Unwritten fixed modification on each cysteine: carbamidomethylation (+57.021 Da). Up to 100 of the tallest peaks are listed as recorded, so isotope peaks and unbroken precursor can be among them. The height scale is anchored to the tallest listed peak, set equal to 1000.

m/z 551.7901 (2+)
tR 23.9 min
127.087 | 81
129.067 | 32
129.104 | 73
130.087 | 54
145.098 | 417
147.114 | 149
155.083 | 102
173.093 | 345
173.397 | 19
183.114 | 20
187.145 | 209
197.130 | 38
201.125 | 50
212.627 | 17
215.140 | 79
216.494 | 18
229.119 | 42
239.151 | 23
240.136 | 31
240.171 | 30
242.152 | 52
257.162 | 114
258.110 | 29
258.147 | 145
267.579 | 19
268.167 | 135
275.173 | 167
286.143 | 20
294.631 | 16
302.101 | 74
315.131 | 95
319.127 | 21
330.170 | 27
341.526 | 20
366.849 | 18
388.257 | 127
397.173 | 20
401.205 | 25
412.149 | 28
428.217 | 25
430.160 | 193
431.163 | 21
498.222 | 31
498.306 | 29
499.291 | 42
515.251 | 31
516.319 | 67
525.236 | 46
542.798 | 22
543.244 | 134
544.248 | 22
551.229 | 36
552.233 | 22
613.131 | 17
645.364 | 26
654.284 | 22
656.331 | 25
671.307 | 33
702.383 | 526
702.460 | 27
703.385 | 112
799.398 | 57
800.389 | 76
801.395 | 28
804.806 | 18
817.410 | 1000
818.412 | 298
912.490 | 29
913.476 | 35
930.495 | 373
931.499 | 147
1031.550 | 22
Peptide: ATIDGEQIQK, probability 99%
Elemental formula: C46H79N13O18 | Calculated mass: 1101.5666 Da | Precursor error: -0.9 ppm | Intensity explained: 86% | Bonds covered: 9 of 9 | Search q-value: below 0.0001 | Organism: Trichoplusia ni | Measured neutral mass: 1101.566 Da | Residues the ladder does not order: none
Ion assignments: {"129.10": "y1-H2O", "130.09": "y1-NH3", "145.10": "a2", "147.11": "y1", "155.08": "b2-H2O", "173.09": "b2", "187.15": "int TI-CO", "197.13": "int TI-H2O", "201.13": "int ID-CO", "215.14": "int TI", "229.12": "int ID", "242.15": "int QI", "257.16": "y2-H2O", "258.11": "int EQ", "258.15": "y2-NH3", "268.17": "b3-H2O", "275.17": "y2", "286.14": "int IDG", "302.10": "int DGE", "315.13": "int GEQ", "330.17": "int TID", "388.26": "y3", "401.21": "b4", "428.22": "int GEQI", "430.16": "int DGEQ", "431.16": "int DGEQ 13C", "498.31": "y4-H2O", "499.29": "y4-NH3", "516.32": "y4", "645.36": "y5", "702.38": "y6", "703.39": "y6 13C", "799.40": "y7-H2O", "800.39": "y7-NH3", "801.40": "y7-NH3 13C", "817.41": "y7", "818.41": "y7 13C", "912.49": "y8-H2O", "913.48": "y8-NH3", "930.50": "y8", "931.50": "y8 13C", "1031.55": "y9"}

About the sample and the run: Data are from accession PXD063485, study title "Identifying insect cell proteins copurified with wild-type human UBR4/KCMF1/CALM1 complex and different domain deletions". The analysed material came from Trichoplusia ni. Experimental condition: strain: High Five cells; material: purified recombinant human UBR4/KCMF1/CALM1 complex with copurified insect proteins; extract: HisTrap affinity and size-exclusion purification. The protease used was trypsin. Fragmentation was carried out by HCD, with Orbitrap Exploris 480 as the instrument.